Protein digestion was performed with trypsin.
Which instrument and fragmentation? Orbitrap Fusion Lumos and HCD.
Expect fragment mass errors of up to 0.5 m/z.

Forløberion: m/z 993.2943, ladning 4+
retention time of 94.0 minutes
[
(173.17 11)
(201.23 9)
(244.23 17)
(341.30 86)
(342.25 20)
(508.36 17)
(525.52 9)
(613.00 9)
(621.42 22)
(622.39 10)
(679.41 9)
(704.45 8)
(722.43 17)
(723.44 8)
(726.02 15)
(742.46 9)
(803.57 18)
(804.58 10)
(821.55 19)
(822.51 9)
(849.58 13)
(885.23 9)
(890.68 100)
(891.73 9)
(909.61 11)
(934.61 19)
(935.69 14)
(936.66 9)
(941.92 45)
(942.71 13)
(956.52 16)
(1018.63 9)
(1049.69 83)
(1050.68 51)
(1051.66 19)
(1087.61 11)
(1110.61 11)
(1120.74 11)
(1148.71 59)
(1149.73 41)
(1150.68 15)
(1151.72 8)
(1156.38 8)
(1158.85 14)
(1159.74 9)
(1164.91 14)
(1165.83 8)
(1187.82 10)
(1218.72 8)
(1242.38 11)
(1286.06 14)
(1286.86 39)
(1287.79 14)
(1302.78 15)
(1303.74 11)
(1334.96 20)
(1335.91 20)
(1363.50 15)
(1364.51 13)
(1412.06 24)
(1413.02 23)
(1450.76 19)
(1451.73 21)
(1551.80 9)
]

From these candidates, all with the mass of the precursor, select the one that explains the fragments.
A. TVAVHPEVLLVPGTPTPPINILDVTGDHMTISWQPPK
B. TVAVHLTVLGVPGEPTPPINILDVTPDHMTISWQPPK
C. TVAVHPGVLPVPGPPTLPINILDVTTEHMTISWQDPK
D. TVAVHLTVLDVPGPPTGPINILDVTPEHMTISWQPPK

D, i.e. TVAVHLTVLDVPGPPTGPINILDVTPEHMTISWQPPK.

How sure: probable
Peaks accounted for:
341.30	y3
1049.69	b10
1148.71	b11
1050.68	b10 iso1
941.92	y26^3
1149.73	b11 iso1
1412.06	y26^2
621.42	b6
1334.96	y24^2
821.55	b8
934.61	b9
1450.76	y12
803.57	b8-18
244.23	y2
722.43	b7
508.36	b5
956.52	y8
1302.78	b13
1363.50	y25^2
726.02	y12^2
1286.06	y23^2
935.69	b9 iso1
1158.85	y20^2
1303.74	b13 iso1
173.17	a2
1120.74	a11
1087.61	y9
804.58	b8-18 iso1
622.39	b6 iso1
525.52	b10^2
613.00	y10^2
742.46	y6
1551.80	y13
822.51	b8 iso1
201.23	b2
704.45	b7-18
723.44	b7 iso1